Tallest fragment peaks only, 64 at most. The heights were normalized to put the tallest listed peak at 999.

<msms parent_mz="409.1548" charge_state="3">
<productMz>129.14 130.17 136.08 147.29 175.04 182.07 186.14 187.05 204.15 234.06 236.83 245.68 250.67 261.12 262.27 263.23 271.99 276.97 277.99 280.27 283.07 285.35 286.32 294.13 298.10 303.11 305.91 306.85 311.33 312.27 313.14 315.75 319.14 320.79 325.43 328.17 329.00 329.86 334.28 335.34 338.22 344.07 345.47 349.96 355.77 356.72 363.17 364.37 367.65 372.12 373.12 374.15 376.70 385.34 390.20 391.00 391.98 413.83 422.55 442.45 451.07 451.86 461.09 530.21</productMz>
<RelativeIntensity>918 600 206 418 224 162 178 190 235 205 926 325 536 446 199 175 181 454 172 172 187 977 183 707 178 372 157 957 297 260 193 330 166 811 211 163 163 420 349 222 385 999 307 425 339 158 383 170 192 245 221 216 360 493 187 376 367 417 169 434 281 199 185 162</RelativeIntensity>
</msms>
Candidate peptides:
1) HRS[+79.9663]HS[+79.9663]AEGGK (high)
Calculated mass: 1224.4438 Da | Share of listed intensity explained: 15% | Protein match: Cyclin-dependent kinase 11B (Cdk11b, P24788) | Residues: 111-120 | Species: Mus musculus | Precursor neutral mass: 1224.443 Da
Assigned peaks: b3-H3PO4++ = 182.07, y2-H2O = 186.14, y2 = 204.15, y3 = 261.12, b2 = 294.13, b5-H3PO4++ or y7-H3PO4++ = 334.28, b3-H3PO4 = 363.17, p-H3PO4+++ = 376.70, y4 = 390.20, b3 or y5 = 461.09

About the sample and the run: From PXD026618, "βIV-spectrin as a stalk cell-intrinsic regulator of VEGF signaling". Sample organism: Mus musculus. The sample: material: endothelial cells; extract: phosphopeptide enrichment, TiO2. Spectrometer: Orbitrap Fusion Lumos. Fragments were measured at unit resolution, so match them within 0.5 m/z.